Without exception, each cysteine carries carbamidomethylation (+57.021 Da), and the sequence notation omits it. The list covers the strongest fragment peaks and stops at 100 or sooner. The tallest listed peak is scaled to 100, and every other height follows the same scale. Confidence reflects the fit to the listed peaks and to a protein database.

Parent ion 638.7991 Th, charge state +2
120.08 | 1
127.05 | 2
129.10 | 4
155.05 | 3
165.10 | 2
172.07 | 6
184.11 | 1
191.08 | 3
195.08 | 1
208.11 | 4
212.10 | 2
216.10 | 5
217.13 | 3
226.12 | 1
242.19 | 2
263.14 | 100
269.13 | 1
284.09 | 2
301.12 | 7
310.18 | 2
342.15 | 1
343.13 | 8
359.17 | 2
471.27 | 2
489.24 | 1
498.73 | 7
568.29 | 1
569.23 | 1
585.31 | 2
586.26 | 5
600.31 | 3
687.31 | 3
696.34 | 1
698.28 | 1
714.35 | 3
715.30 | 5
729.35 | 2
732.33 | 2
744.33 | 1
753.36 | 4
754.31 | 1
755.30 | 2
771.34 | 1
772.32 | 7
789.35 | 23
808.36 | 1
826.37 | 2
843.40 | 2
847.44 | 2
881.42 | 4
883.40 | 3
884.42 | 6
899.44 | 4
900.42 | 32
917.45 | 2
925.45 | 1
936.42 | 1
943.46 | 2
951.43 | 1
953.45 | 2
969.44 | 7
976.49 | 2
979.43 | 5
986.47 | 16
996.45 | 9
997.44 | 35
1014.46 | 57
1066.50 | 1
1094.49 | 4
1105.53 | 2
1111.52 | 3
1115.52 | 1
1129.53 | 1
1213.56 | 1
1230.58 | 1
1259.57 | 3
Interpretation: GNEEREGKNPF
Probability correct: 0.99
Modifications: none | Elemental formula: C53H81N17O20 | Monoisotopic mass: 1275.5844 Da | Precursor error: -0.6 ppm | Bond coverage: 9 of 10 | Residues whose order the peaks leave open: G1-N2
Ion assignments: 263.14 = y2 +PF | 847.44 = y7 | 976.49 = y8 +E | 1105.53 = y9 +E | 172.07 = b2 +GN | 301.12 = b3 +E | 586.26 = b5 +ER | 715.30 = b6 +E | 772.32 = b7 +G | 900.42 = b8 +K | 1014.46 = b9 +N | 1111.52 = b10 +P | 359.17 = y3-H2O | 155.05 = b2-NH3 | 284.09 = b3-NH3 | 569.23 = b5-NH3 | 698.28 = b6-NH3 | 754.31 = b7-H2O | 755.30 = b7-NH3 | 883.40 = b8-NH3 | 996.45 = b9-H2O | 997.44 = b9-NH3 | 498.73 = b9-H2O^2 | 1094.49 = b10-NH3 | 687.31 = a6 | 744.33 = a7 | 986.47 = a9 | 184.11 = int. NP-CO | 212.10 = int. NP | 471.27 = int. REGK | 120.08 = imm. F

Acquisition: The sample was taken from Caenorhabditis elegans. Sample conditions: strain: syp-4::ha(ie29); gfp::cosa-1(meIs8); genotype: HA-tagged SYP-4, GFP-tagged COSA-1; material: meiotic nuclei from germline; time: young adult (48 hours after L1); medium: peptone-enriched nematode growth medium with E. coli OP50; treatment: bait: anti-HA antibody (SYP-4::HA); extract: anti-HA immunoprecipitation, in-gel digestion. The digest was prepared with chymotrypsin.